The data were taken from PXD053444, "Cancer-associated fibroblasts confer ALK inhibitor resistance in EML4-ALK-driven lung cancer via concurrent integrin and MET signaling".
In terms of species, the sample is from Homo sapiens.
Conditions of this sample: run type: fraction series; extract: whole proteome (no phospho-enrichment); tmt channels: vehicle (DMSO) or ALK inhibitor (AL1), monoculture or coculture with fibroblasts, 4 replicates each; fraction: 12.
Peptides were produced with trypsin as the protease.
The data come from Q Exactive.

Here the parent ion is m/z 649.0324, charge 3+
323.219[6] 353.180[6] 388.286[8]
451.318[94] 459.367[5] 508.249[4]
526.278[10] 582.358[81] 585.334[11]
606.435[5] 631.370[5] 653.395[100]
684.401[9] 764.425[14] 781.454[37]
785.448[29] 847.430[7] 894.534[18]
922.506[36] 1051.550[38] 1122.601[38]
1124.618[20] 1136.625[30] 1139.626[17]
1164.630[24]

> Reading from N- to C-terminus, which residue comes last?
K (lysine).

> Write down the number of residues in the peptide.
Number of residues: 14.

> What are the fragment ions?
451.32: y(1) | 508.25: internal HELQ | 526.28: b(9)++ | 582.36: y(2) | 585.33: b(5) | 653.40: y(3) | 684.40: b(6) | 764.43: y(4)-NH3 | 781.45: y(4) | 785.45: b(7) | 894.53: y(5) | 922.51: b(8) | 1051.55: b(9) | 1164.63: b(10)

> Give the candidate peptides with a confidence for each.
SEVLRVTHELQAMK[+304.2071]
Confidence in the match: 99%

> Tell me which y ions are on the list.
y1, y2, y3, y4 and y5.

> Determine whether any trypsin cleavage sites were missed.
1: after R5.